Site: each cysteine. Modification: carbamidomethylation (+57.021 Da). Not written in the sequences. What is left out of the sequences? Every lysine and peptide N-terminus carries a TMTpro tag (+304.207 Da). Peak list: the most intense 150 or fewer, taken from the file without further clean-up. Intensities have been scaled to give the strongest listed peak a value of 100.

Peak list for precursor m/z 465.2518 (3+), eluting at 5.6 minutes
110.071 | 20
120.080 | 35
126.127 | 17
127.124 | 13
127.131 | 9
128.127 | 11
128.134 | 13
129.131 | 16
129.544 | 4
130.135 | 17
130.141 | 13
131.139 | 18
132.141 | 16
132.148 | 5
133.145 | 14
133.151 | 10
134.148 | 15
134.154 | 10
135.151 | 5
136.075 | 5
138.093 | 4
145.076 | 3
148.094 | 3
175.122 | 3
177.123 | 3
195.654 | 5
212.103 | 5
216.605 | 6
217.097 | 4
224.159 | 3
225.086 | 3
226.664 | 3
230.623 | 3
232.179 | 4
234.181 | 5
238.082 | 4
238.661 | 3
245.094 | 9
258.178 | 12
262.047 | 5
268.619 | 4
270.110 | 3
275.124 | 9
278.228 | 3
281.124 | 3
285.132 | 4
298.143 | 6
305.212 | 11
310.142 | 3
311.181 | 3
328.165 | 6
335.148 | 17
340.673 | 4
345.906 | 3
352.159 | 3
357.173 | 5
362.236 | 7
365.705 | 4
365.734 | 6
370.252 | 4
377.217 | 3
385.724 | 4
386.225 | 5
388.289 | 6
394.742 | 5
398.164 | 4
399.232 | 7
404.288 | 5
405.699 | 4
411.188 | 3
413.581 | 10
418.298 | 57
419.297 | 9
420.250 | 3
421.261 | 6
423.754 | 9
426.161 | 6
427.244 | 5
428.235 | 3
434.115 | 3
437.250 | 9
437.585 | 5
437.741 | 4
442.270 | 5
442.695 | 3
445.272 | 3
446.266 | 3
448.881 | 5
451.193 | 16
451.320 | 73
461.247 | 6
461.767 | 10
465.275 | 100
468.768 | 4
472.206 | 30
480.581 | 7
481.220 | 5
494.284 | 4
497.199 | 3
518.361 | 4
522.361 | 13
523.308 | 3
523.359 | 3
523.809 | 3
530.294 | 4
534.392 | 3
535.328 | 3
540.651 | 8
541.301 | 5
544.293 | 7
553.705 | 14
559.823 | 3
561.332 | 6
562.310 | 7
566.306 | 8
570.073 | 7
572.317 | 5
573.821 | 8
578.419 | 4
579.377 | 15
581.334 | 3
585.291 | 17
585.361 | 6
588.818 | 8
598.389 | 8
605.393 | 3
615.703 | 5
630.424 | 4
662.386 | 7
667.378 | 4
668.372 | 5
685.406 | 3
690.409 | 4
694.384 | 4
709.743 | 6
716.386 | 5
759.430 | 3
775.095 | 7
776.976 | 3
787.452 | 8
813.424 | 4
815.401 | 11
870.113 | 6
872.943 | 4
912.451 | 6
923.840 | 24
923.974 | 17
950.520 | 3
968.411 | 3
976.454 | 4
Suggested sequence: LPM(ox)FLHCR
Conf.: 0.95
Modified residues: oxidation on M3 | Chemical formula: C56[13C]7H101N15[15N]2O14S2 | Matched intensity: 35% | Taxon: Homo sapiens | Precursor neutral mass: 1392.734 Da | Order taken from the database: P2-M3
Peak assignments: imm H 110.071, imm F 120.080, tag reporter 126.127, tag reporter 127.124, tag reporter 127.131, tag reporter 128.127, tag reporter 128.134, tag reporter 129.131, tag reporter 130.135, tag reporter 130.141, tag reporter 131.139, tag reporter 132.141, tag reporter 132.148, tag reporter 133.145, tag reporter 133.151, tag reporter 134.148, tag reporter 134.154, tag reporter 135.151, y1+ 175.122, whole tag 305.212, y2+ 335.148, b1+ 418.298, y3+ 472.206, b6++ 530.294, y4+ 585.291, b3-CH4SO+ 598.389, b3+ 662.386, y6-CH4SO+ 815.401, y7-CH4SO+ 912.451, y7+ 976.454

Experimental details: Sample species: Homo sapiens. The peptides result from digestion with trypsin. Instrument and fragmentation method: Orbitrap Astral, HCD.